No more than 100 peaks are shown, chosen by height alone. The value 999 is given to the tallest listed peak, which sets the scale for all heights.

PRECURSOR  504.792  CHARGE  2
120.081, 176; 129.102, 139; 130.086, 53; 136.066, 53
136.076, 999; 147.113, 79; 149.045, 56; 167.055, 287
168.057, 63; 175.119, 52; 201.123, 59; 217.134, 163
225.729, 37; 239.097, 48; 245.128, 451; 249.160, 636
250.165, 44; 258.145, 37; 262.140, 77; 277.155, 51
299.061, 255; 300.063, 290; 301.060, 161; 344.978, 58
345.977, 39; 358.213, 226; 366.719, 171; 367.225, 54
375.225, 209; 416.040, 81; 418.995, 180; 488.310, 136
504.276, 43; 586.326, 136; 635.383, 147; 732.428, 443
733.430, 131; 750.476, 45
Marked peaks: 147.113 (y1); 262.140 (y2); 375.225 (y3); 488.310 (y4); 635.383 (y5); 732.428 (y6); 366.719 (y6 2+); 277.155 (b2); 129.102 (y1-H2O); 130.086 (y1-NH3); 249.160 (a2); 217.134 (int PF-CO); 245.128 (int PF); 358.213 (int LPF); 586.326 (int PFILD); 120.081 (imm. F); 136.076 (imm. Y); 250.165 (a2 M+1); 733.430 (y6 M+1)
Top hit: YLPFILDK (confidence 0.99)
Modified residues: none; Share of listed intensity explained: 70%; Cleavages seen: 6 of 7; Protein: Cullin-associated NEDD8-dissociated protein 1 (A0A3Q7F9Q3); Position in protein: 899-906; Order not shown by the fragments: Y1-L2

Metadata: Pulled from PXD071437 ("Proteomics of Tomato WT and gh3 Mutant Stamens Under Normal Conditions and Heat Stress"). Sample species: Solanum lycopersicum. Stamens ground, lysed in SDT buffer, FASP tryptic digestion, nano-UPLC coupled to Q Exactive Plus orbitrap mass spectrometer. Conditions of this sample: strain: Micro-Tom; material: stamens from 10 mm floral buds. Digest: trypsin.